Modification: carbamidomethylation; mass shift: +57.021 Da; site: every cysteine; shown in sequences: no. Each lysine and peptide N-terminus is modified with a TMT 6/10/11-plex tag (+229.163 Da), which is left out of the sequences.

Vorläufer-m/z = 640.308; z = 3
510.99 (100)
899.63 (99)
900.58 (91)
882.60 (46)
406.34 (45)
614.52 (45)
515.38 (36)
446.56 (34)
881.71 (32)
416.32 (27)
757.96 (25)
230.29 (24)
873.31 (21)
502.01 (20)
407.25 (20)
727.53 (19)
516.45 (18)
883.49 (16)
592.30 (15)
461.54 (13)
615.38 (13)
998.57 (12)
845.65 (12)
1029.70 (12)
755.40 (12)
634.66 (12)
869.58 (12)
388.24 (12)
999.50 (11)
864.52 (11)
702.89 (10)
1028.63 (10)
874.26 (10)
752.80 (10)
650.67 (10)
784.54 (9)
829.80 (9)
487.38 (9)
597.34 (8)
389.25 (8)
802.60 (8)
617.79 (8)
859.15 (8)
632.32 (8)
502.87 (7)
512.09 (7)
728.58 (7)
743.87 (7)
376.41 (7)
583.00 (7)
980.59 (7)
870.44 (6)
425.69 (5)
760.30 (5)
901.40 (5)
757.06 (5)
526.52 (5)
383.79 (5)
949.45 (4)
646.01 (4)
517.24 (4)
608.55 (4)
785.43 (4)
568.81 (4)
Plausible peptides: not identified
Observed mass: 1917.902 Da

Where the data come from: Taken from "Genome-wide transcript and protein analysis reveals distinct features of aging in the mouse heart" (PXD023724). Organism(s): Mus musculus. Cross-sectional aging study of hearts from genetically diverse Diversity Outbred mice at 6, 12 and 18 months of age, combining transcriptome and TMT proteome data to find age-related changes and genetic loci modulating them. Ten mice of mixed age and sex were labelled per TMT 10-plex batch, and each batch was fractionated. Sample conditions: strain: Diversity Outbred; material: heart; mixed in run: 10 mice of ages 6, 12 and 18 months, both sexes. Cleavage enzyme: trypsin. Mass spectrometer Orbitrap Fusion, fragmentation CID. The fragment scans are low resolution (about ±0.5 m/z).